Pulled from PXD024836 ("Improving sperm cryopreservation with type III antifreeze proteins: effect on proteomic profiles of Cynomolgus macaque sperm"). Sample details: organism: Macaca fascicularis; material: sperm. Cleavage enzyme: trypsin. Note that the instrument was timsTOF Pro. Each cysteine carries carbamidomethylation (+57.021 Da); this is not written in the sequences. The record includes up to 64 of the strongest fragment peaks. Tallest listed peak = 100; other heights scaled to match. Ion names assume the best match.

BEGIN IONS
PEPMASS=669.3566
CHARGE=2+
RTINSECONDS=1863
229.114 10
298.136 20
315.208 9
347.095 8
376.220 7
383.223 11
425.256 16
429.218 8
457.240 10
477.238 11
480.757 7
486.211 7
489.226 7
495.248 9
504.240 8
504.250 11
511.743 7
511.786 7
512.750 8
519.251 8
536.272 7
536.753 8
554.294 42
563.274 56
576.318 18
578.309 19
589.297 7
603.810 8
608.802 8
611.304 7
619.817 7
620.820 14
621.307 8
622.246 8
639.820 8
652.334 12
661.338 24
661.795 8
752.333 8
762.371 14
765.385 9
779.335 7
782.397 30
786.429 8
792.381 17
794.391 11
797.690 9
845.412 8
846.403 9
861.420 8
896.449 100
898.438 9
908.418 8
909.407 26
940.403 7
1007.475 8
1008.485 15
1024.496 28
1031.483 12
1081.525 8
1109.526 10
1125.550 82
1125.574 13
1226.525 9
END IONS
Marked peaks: 425.256 -> y3 +LHR, 554.294 -> y4 +E, 782.397 -> y6 +ID, 896.449 -> y7 +N, 1024.496 -> y8 +Q, 512.750 -> y8^2, 1125.574 -> y9 +T, 563.274 -> y9^2, 619.817 -> y10^2 +I, 765.385 -> y6-NH3, 1007.475 -> y8-NH3, 504.250 -> y8-NH3^2, 611.304 -> y10-NH3^2
First choice: VITQNIDELHR
P(correct): 0.99
Other candidates: none in contention
Mods: none
Molecular formula: C57H96N18O19
Calculated monoisotopic mass: 1336.7099 Da
Bonds covered: 7 of 10
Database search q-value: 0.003
Peptide ends: one end was not made by the enzyme